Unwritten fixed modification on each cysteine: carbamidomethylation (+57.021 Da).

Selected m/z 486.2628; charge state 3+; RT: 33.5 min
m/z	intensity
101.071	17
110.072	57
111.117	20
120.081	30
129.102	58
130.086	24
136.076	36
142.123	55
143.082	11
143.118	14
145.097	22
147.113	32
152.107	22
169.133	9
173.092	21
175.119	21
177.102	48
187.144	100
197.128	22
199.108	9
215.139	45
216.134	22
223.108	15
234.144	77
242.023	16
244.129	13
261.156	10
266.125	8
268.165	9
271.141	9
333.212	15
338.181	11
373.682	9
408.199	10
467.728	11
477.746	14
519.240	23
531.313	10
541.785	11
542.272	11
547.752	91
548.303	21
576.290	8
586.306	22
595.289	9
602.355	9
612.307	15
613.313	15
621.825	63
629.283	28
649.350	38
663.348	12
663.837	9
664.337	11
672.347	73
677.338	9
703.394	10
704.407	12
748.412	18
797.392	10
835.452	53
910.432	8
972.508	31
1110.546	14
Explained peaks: {"y1 +K": 147.113, "y2 +S": 234.144, "y3 +V": 333.212, "y6 +GSA": 548.303, "y7 +T": 649.350, "y8 +V": 748.412, "y9 +S": 835.452, "y10 +H": 972.508, "y12(2+) +AQ": 586.306, "y13(2+) +A": 621.825, "y14(2+) +T": 672.347, "b2 +IT": 215.139, "y1-H2O": 129.102, "y1-NH3": 130.086, "y2-H2O": 216.134, "y11-H2O(2+)": 541.785, "y11-NH3(2+)": 542.272, "y13-NH3(2+)": 613.313, "y14-H2O(2+)": 663.348, "y14-NH3(2+)": 663.837, "b2-H2O": 197.128, "b3-H2O": 268.165, "a2": 187.144, "internal AA": 143.082, "internal TA-CO": 145.097, "internal TA": 173.092, "internal TAA": 244.129, "internal QH": 266.125, "internal AAQ": 271.141, "internal AAQH": 408.199, "imm. Q": 101.071, "imm. H": 110.072, "y14-NH3(2+)+i": 664.337}
Potential peptides:
#1 ITAAQHSVTGSAVSK (high, 99%)
Share of listed intensity explained: 61%
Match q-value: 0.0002
Source protein: Phosphatidylinositol-binding clathrin assembly protein (Picalm, Q7M6Y3)
Protein's organism: Mus musculus
Neutral mass: 1455.767 Da

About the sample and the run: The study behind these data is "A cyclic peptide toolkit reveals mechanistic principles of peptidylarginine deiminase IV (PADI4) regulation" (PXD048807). This one is from Mus musculus. The sample: strain: E14 mouse embryonic stem cells; material: cell lysate; genotype: stable expression of human PADI4; extract: cyclic peptide pull-down. The proteins were cleaved with trypsin. The fragmentation method was HCD, and the measurements were made on Q Exactive.